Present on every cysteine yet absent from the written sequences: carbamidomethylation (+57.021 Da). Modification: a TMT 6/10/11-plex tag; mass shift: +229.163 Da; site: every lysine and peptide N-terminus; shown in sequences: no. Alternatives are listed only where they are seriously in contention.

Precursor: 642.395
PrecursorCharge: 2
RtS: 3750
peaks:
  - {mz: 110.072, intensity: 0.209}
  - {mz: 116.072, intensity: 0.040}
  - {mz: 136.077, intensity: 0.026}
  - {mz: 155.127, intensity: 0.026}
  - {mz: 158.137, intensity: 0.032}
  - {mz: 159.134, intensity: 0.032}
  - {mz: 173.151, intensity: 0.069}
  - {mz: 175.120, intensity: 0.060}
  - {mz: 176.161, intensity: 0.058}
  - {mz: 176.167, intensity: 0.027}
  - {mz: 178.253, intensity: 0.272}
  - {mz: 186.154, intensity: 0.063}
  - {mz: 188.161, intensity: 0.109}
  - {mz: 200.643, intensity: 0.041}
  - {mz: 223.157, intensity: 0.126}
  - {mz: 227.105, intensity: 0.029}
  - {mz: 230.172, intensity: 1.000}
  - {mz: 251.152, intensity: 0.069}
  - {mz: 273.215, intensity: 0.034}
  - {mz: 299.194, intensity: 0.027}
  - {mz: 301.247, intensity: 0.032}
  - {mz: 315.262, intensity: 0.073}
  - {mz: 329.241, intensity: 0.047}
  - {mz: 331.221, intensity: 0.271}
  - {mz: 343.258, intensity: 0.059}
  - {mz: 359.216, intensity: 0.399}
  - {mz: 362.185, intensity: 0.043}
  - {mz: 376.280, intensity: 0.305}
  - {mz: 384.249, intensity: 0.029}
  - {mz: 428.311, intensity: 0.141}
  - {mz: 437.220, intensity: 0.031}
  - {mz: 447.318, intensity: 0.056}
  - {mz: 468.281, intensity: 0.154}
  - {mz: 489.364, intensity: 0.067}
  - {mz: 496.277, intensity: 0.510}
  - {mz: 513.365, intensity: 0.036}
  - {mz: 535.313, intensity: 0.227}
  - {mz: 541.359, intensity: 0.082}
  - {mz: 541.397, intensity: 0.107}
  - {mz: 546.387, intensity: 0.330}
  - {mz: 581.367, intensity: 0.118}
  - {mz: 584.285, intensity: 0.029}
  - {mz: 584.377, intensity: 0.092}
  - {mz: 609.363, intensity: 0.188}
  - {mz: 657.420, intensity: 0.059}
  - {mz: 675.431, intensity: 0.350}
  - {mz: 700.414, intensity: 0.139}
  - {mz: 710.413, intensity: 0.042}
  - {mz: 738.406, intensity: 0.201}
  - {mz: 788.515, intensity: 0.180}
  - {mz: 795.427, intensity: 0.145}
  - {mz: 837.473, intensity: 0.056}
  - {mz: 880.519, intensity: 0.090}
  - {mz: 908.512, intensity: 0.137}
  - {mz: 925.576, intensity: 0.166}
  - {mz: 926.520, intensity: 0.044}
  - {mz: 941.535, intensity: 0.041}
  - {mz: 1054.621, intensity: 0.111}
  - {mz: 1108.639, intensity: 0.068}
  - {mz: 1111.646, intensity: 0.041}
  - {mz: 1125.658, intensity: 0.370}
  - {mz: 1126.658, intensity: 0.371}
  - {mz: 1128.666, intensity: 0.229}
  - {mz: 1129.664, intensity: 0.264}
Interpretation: EHIEGIK (firm)
PTMs: only the fixed ones; Elemental formula: C52[13C]8H100N12[15N]2O16; Theoretical neutral mass: 1282.7651 Da; Cleavages seen: 6 of 6; Source protein: Signal transduction histidine kinase regulating citrate/malate metabolism (Dhaf_2424, B8FU38); Organism: Desulfitobacterium hafniense; Measured neutral mass: 1282.775 Da; Stretches of unproven order: none
Fragment annotation: y1 (376.280), y2 (489.364), y3 (546.387), y4 (675.431), y5 (788.515), y6 (925.576), b1 (359.216), b2 (496.277), b3 (609.363), b4 (738.406), b5 (795.427), b6 (908.512), y4-H2O (657.420), a1 (331.221), a2 (468.281), a3 (581.367), a4 (710.413), a6 (880.519), int. HI-CO (223.157), int. HI (251.152), int. HIEG (437.220), H immonium (110.072), tag ion (230.172)

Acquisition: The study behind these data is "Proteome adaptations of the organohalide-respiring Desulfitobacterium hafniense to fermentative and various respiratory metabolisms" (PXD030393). Sample organism: Desulfitobacterium hafniense DCB-2. Conditions of this sample: strain: DCB-2; material: cells; extract: OFF-Gel peptide fraction; fraction: 05. Digestion: trypsin. Fragmentation by HCD; spectra measured on Orbitrap Fusion Lumos.